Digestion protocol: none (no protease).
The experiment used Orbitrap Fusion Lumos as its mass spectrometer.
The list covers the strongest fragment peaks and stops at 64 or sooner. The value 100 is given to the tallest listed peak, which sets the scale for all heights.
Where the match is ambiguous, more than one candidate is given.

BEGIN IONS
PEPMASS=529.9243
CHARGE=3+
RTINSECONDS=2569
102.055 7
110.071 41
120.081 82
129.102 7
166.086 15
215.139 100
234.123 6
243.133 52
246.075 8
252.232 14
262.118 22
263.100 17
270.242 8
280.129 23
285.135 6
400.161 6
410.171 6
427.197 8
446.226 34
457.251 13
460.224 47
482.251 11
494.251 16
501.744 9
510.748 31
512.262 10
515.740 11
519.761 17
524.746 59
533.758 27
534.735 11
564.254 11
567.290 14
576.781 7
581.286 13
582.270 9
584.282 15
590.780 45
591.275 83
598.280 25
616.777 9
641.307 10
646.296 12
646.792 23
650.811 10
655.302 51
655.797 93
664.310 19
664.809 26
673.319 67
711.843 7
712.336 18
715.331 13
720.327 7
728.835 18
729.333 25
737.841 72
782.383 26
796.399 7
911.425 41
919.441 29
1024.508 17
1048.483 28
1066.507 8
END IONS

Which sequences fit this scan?
IELSRFYDHFNF (very strong, 99%)

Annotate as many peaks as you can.
102.055: immonium E
110.071: immonium H
120.081: immonium F
166.086: y1
215.139: a2
243.133: b2
262.118: y2-H2O
263.100: y2-NH3
280.129: y2
400.161: int. DHF
410.171: y3-NH3
427.197: y3
564.254: y4
581.286: b9++
582.270: int. RFYD
616.777: y9++
664.310: y10-H2O++
664.809: y10-NH3++
673.319: y10++
711.843: b11++
728.835: y11-H2O++
729.333: y11-NH3++
737.841: y11++
1024.508: b8

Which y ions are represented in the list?
y1, y2, y3, y4, y9, y10 and y11.

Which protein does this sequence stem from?
IDLSRF-like peptide isoform X1 (LOC103505449, A0A3Q0IK32), residues 21 to 32.

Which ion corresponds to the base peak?
Peak m/z 215.139 -> a2: the first 2 residues (IE), charge 1+, minus CO.

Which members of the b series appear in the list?
b2, b8, b9 and b11.